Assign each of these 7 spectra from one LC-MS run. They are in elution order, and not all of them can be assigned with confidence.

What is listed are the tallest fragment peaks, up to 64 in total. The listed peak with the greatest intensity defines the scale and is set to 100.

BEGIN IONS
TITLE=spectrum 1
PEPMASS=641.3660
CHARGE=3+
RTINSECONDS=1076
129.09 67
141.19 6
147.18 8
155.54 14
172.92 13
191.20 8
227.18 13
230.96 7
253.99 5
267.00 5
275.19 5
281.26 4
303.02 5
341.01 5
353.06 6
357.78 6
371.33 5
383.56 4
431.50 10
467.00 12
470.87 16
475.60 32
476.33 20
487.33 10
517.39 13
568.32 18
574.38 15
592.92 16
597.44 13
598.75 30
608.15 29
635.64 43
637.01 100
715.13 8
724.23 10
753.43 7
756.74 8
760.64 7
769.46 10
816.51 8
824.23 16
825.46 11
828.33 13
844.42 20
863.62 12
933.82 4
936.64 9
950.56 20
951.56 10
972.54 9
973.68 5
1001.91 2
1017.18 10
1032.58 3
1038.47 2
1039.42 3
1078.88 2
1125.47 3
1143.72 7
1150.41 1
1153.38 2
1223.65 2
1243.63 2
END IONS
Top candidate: AVSREDSVKPGAHLTVKK
Match confidence: very low
Observed mass: 1921.076 Da
Fragment annotation: 129.09 = y1-18, 147.18 = y1, 275.19 = y2, 467.00 = y9-18(2+), 475.60 = y9(2+) or y4, 592.92 = b17(3+), 635.64 = precursor-18(3+), 724.23 = b14(2+), 824.23 = y15-18(2+) or b16(2+), 844.42 = b8, 950.56 = y9, 951.56 = y9 M+1, 972.54 = b9, 973.68 = b9 M+1

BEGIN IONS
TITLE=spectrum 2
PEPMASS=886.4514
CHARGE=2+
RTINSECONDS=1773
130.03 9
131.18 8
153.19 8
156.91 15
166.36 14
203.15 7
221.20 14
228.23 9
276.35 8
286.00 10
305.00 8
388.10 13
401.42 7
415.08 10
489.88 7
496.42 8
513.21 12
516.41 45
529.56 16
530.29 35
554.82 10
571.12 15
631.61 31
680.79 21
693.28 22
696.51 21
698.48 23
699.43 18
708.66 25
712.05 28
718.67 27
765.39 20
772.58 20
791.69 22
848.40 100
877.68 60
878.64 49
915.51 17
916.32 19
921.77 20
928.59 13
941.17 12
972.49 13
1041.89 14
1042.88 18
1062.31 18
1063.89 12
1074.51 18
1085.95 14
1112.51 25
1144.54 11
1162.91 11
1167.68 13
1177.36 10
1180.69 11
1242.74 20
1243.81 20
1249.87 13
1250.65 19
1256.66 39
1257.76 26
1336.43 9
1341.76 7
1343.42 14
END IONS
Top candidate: REEDAEKAVIDLNNR
Match confidence: high
Backbone bonds with an ion: 3 of 14
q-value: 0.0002
Protein match: Splicing factor U2AF 35 kDa subunit (U2af1, Q9D883)
Protein's organism: Mus musculus
Observed mass: 1770.888 Da
Fragment annotation: 513.21 = b4-17, 516.41 = y4, 530.29 = b4, 631.61 = y5, 877.68 = precursor-18(2+), 1242.74 = y11, 1256.66 = b11, 1257.76 = b11 M+1, 1341.76 = a12

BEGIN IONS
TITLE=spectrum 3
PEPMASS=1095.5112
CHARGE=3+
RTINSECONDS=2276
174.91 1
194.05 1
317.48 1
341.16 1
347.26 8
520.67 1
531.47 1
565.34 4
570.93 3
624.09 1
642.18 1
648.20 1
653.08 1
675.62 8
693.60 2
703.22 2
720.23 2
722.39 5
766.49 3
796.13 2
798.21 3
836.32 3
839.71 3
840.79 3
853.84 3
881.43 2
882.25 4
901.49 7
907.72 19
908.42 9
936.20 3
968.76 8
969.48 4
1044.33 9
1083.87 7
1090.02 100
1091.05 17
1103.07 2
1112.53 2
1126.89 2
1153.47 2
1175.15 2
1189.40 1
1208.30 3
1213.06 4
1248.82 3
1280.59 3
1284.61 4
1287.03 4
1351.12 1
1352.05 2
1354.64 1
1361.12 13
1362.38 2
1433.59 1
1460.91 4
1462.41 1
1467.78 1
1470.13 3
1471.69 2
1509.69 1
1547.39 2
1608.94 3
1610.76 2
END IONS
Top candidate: GPPPTDPYGRPPPYDRGDYGPPGREMDTAR
Match confidence: high
Backbone bonds with an ion: 6 of 29
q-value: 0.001
Protein match: Cleavage and polyadenylation specificity factor subunit 6 (Cpsf6, Q6NVF9)
Protein's organism: Mus musculus
Observed mass: 3283.512 Da
Fragment annotation: 347.26 = y3, 565.34 = b6, 675.62 = y12(2+), 722.39 = y6, 839.71 = y15(2+), 907.72 = y24(3+), 968.76 = b18(2+), 969.48 = y17-18(2+), 1044.33 = y28(3+), 1361.12 = y24(2+)

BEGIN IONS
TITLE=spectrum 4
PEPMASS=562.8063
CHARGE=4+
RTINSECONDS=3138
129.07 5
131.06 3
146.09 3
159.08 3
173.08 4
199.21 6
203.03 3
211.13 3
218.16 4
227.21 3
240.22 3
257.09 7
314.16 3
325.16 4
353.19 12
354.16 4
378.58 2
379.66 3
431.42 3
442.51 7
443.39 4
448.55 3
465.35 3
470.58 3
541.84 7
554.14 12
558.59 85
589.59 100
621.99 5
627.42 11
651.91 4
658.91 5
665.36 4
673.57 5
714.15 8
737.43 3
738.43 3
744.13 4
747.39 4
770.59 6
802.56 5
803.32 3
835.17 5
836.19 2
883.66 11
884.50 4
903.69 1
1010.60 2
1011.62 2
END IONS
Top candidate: QQLLPELVRNGDEENPLKR
Match confidence: high
Backbone bonds with an ion: 6 of 18
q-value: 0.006
Protein match: RNA-binding protein 5 (Rbm5, Q91YE7)
Protein's organism: Mus musculus
Observed mass: 2247.196 Da
Fragment annotation: 257.09 = b2, 353.19 = b3-17 or y9(3+), 465.35 = b4-18, 558.59 = precursor-18(4+), 589.59 = y15(3+), 627.42 = y5, 714.15 = y12(2+), 770.59 = y13(2+), 835.17 = y14(2+), 883.66 = y15(2+)

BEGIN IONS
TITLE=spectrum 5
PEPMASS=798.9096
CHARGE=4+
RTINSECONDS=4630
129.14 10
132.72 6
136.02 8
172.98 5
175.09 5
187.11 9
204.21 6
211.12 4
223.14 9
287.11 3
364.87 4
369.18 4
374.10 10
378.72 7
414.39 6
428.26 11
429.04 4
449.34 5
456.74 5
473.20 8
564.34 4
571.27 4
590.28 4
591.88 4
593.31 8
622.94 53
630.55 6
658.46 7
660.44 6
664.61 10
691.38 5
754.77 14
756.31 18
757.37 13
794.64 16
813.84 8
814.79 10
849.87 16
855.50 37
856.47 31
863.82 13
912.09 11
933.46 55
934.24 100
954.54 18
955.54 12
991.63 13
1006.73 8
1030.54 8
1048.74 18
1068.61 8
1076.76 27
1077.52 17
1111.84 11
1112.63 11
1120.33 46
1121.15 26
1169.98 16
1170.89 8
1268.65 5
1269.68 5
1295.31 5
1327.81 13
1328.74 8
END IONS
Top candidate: VRSSYYVVSGNDPAAEEPSRAVLDALLEGK
Match confidence: high
Backbone bonds with an ion: 10 of 29
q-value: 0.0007
Protein match: Microtubule-associated protein 1B (Map1b, P14873)
Protein's organism: Mus musculus
Observed mass: 3191.609 Da
Fragment annotation: 136.02 = Imm-Y, 187.11 = y2-17, 204.21 = y2, 378.72 = b6(2+), 428.26 = b7(2+) or y4-18, 593.31 = b5, 622.94 = y18(3+), 630.55 = y6, 664.61 = b12(2+), 756.31 = b6, 794.64 = precursor-18(4+), 813.84 = y15(2+), 849.87 = y16(2+), 855.50 = b7, 933.46 = y18(2+), 954.54 = b8, 955.54 = b8 M+1, 1076.76 = y21(2+), 1120.33 = y22(2+), 1169.98 = y23(2+), 1327.81 = b12, 1328.74 = b12 M+1

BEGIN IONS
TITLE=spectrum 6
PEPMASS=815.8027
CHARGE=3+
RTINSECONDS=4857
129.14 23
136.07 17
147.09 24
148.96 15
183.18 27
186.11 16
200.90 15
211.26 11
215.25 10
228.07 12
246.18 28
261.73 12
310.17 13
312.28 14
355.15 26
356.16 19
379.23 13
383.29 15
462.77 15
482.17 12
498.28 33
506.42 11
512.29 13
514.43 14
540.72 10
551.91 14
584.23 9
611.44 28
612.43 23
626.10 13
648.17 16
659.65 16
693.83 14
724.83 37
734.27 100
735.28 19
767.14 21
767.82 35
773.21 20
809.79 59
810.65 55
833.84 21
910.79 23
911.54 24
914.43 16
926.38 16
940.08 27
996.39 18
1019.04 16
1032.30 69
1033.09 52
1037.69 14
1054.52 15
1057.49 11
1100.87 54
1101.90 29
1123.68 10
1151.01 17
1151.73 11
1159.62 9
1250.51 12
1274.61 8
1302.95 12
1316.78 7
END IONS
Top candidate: IEISELNRVIQRLQGEIAHVK
Match confidence: very high
Backbone bonds with an ion: 5 of 20
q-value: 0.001
Protein match: Keratin, type II cytoskeletal 2 epidermal (KRT2, P35908)
Protein's organism: Homo sapiens
Observed mass: 2444.386 Da
Fragment annotation: 129.14 = y1-18, 147.09 = y1, 215.25 = a2, 228.07 = y2-18 or y4(2+), 246.18 = y2, 383.29 = y3, 584.23 = b10(2+) or b15(3+), 734.27 = b19(3+), 809.79 = precursor-18(3+), 940.08 = b16(2+), 1032.30 = b18(2+), 1054.52 = b9, 1100.87 = b19(2+)

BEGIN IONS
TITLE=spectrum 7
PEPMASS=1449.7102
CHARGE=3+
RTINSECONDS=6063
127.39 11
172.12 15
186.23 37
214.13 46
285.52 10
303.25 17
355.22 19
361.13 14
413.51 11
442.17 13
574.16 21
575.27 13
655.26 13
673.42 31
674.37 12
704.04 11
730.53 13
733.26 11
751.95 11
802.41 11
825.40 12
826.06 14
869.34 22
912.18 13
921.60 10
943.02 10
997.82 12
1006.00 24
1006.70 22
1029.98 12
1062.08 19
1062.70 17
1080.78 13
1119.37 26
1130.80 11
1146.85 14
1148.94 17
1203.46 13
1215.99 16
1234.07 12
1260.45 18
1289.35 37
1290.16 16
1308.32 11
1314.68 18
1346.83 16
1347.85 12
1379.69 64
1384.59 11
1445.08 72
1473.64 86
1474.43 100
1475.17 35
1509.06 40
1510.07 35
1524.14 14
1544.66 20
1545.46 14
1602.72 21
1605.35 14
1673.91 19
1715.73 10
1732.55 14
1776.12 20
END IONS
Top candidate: NVSTGDVNVEMNAAPGVDLTQLLNNMRSQYEQLAEQNRK
Match confidence: high
Backbone bonds with an ion: 11 of 38
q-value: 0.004
Protein match: Keratin, type I cytoskeletal 10 (KRT10, P13645)
Protein's organism: Homo sapiens
Observed mass: 4346.109 Da
Fragment annotation: 186.23 = a2, 214.13 = b2, 303.25 = y2, 442.17 = b5-17, 574.16 = b6, 655.26 = b7-18, 673.42 = b7, 704.04 = y11(2+), 825.40 = y13(2+), 869.34 = b9-17, 1029.98 = y27(3+), 1260.45 = b12, 1289.35 = y21(2+), 1314.68 = b13-17, 1346.83 = y22(2+), 1384.59 = b14-18, 1473.64 = y25(2+), 1509.06 = y26(2+), 1544.66 = y27(2+)

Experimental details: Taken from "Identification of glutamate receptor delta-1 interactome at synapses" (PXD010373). Sample: Mus musculus. Experimental condition: strain: Swiss; material: brain synaptic membrane fraction; time: postnatal day 15; extract: immunoprecipitation, on-bead tryptic digest. Protein digestion was performed with trypsin. Fragmentation was carried out by HCD, with Orbitrap Fusion Lumos as the instrument. MS2 resolution: low (0.5 m/z tolerance).